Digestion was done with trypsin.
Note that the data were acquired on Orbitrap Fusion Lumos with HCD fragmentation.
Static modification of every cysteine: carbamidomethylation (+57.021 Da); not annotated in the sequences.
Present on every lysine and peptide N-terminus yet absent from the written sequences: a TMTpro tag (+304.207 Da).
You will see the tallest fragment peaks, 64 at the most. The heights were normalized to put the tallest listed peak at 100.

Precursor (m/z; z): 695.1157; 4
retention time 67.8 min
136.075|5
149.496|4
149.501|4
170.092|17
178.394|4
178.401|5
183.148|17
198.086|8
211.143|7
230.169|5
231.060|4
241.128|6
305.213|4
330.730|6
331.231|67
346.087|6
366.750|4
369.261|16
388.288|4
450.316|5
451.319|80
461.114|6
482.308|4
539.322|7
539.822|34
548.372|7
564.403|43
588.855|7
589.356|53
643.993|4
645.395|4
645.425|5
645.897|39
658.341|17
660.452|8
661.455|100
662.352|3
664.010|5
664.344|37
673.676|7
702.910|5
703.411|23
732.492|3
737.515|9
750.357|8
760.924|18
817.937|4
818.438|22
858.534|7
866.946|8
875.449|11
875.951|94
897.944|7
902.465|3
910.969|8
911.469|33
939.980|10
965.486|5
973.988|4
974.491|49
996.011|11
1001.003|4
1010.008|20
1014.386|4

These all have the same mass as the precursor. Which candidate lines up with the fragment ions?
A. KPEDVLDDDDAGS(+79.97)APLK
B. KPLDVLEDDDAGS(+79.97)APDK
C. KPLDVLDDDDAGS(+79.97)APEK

Candidate A: KPEDVLDDDDAGS(+79.97)APLK.

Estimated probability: 99%
Peak identities: 183.148 internal PL-CO, 211.143 internal PL, 231.060 internal DD, 305.213 tag ion, 331.231 y3++, 346.087 internal DDD, 366.750 y4++, 369.261 b1++, 451.319 y1+, 461.114 internal DDDD, 482.308 b3++, 539.822 b4++, 564.403 y2+, 589.356 b5++, 645.897 b6++, 661.455 y3+, 703.411 b7++, 732.492 y4+, 737.515 b1+, 760.924 b8++, 818.438 b9++, 858.534 y6-H3PO4+, 866.946 b10-H2O++, 875.951 b10++, 902.465 b11-H2O++, 911.469 b11++, 939.980 b12++, 974.491 b13-H3PO4++, 1010.008 b14-H3PO4++